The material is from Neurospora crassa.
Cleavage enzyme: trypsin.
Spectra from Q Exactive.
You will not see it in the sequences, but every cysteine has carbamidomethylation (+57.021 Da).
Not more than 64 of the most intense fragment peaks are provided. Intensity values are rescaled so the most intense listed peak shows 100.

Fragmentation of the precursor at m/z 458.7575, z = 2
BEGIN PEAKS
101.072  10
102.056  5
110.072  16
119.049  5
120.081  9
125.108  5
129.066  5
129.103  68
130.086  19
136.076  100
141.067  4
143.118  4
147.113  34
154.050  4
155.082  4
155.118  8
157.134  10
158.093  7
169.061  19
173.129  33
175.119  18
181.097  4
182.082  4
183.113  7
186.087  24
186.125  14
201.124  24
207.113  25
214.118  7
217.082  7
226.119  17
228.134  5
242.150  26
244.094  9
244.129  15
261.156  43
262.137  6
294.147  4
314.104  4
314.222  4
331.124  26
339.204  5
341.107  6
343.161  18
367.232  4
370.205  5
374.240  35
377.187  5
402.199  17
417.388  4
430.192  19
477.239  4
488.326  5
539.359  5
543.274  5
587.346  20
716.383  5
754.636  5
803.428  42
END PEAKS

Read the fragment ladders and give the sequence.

For precursor m/z 458.7575 and charge 2+: neutral mass 915.500 Da.

y ladder from the C-terminus, baseline water + proton = 19.018:
y1 147.113: +128.095 = K
y2 261.156: +114.043 = N
y3 374.240: +113.084 = L/I
y5 587.346: +213.106 = possibly G + R, or N + V (order not shown)
y7 803.428: +216.082 = possibly D + T, or E + S (order not shown)
Last y ion to whole peptide (MH+): 113.08 = L/I

The b series goes from the N-terminus, and its starting value is a proton (1.007):
b2 201.124: +200.117 = possibly L/I + S, or T + V (order not shown)
b? 543.274: +342.150 = residues not identified by this step
MH+ minus water minus the last b ion: 355.22 = residues not identified by this step

Given the precursor mass, the b ion at 201.124 and the y ion at 803.428 break bonds that are 87.04 apart: S
Given the precursor mass, the b ion at 201.124 and the y ion at 587.346 break bonds that are 129.04 apart: E

Putting the steps together: LSE<gap 213.106>LNK. This is not a full sequence. L is written for L/I.

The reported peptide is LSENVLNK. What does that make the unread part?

The gap of 213.106 is NV, calculated 213.111.
Calculated mass 915.503 Da; observed 915.500 Da.

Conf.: 99%
Interpreted peaks: 147.113: y(1) +K, 261.156: y(2) +N, 374.240: y(3) +L, 587.346: y(5) +NV, 803.428: y(7) +SE, 201.124: b(2) +LS, 543.274: b(5) +ENV, 129.103: y(1)-H2O, 130.086: y(1)-NH3, 244.129: y(2)-NH3, 183.113: b(2)-H2O, 173.129: a(2), 331.124: int. SEN, 343.161: int. ENV, 430.192: int. SENV, 102.056: E immonium